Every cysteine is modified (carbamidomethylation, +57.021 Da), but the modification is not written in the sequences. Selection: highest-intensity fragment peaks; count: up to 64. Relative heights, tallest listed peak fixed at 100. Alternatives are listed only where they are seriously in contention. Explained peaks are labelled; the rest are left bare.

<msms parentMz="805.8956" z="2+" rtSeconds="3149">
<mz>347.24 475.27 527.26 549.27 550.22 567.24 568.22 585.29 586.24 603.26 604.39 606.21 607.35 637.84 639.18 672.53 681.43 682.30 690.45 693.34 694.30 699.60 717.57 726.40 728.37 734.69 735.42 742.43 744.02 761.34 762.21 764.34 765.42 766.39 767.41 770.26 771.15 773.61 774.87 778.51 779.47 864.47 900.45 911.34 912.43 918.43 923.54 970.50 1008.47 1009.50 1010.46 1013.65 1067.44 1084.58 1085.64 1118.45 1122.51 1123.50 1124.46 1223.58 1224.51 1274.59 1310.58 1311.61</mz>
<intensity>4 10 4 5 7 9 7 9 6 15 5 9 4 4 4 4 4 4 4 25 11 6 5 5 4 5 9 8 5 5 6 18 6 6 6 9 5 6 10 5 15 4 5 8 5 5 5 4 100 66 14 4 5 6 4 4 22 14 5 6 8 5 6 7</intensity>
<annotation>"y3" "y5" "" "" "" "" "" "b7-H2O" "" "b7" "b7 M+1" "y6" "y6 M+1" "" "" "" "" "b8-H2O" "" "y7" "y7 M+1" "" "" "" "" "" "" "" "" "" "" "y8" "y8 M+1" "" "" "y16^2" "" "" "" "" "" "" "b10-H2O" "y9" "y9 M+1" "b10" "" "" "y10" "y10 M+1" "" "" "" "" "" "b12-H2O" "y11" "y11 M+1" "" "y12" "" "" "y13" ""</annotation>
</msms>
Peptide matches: {"AAASSTNPFASMGALSK": "99%"}
PTMs: none | Formula: C68H111N19O24S | Calculated monoisotopic mass: 1609.7770 Da | Explained intensity: 60% | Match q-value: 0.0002 | Source protein: Uncharacterized protein (TCDM_05596, V5DEL8) | Location: 370-386 | Taxon: Trypanosoma cruzi | Neutral mass: 1609.777 Da

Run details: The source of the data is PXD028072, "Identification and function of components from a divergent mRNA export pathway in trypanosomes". The sample material stems from Trypanosoma cruzi Dm28c. The sample: strain: Dm28c; genotype: wild type. Enzyme: trypsin. MS/MS acquired on LTQ Orbitrap XL ETD. Fragment masses are of low resolution, good to about 0.5 m/z.